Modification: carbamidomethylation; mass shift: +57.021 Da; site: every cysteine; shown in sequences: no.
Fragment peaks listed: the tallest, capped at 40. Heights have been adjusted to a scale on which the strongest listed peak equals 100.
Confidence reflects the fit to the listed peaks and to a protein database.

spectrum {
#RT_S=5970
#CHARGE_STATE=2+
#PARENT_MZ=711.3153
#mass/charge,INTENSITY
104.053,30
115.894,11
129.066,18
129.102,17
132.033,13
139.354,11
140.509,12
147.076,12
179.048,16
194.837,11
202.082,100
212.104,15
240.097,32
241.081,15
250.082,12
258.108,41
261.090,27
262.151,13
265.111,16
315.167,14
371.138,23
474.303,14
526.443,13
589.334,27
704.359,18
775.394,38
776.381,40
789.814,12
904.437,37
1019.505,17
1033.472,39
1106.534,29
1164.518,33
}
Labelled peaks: 262.151 [y2], 474.303 [y4], 589.334 [y5], 704.359 [y6], 775.394 [y7], 904.437 [y8], 1033.472 [y9], 1164.518 [y10], 258.108 [b2], 240.097 [b2-H2O], 241.081 [b2-NH3], 371.138 [b3-H2O], 261.090 [ME internal], 104.053 [imm(M)]
Top hit: EQMEEADDVLSR (99%)
Mods: none; Share of listed intensity explained: 50%; Backbone bonds with an ion: 8 of 11; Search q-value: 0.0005; Protein's organism: Physcomitrium patens; Measured neutral mass: 1420.616 Da; Order taken from the database: E1-Q2, V9-L10, S11-R12

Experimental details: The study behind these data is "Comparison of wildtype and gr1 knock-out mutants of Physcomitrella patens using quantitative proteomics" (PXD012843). Sample: Physcomitrium patens. Recorded for this sample: material: protonema; treatment: low light; mixed genotypes: wild type background (plastid roGFP2 sensor line) and gr1 knockout. Proteolytic enzyme: trypsin. Measured on Q Exactive (HCD).